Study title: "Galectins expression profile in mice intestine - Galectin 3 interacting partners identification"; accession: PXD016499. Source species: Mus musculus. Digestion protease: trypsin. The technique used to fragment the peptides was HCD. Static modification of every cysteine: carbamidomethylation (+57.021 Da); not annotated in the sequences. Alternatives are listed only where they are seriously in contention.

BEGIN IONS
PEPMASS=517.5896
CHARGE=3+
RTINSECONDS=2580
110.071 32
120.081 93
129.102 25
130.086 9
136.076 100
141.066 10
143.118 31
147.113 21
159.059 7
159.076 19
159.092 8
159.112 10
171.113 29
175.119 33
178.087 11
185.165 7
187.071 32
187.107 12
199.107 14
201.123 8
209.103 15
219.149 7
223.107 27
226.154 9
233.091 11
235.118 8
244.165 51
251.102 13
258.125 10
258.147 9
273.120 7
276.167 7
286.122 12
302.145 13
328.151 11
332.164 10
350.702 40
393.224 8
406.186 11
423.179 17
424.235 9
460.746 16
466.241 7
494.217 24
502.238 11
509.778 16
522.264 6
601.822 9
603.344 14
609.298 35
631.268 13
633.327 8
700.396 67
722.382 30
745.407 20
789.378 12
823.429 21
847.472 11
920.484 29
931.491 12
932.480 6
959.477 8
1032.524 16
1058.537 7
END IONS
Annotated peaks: 120.081 = immonium F | 609.298 = y5 | 175.119 = y1 | 110.071 = immonium H | 722.382 = y6 | 920.484 = y8 | 494.217 = b4 | 823.429 = y7 | 423.179 = b3 | 460.746 = y8 2+ | 631.268 = b5 | 286.122 = b2 | 406.186 = b7-H2O 2+ | 258.125 = a2 | 633.327 = y11 2+ | 393.224 = y3 | 522.264 = y4
Candidate: (+26)-VCHAHPTLSEAFR
Chance of being right: 0.90
PTMs: an acetaldehyde adduct on the N-terminus
Theoretical neutral mass: 1549.7460 Da
Matched intensity: 33%
Bond coverage: 10 of 12
From protein: Dihydrolipoyl dehydrogenase, mitochondrial (Dld, O08749)
Residues: 483-495
Species: Mus musculus
Measured neutral mass: 1549.747 Da
Stretches of unproven order: V1-C2, A11-F12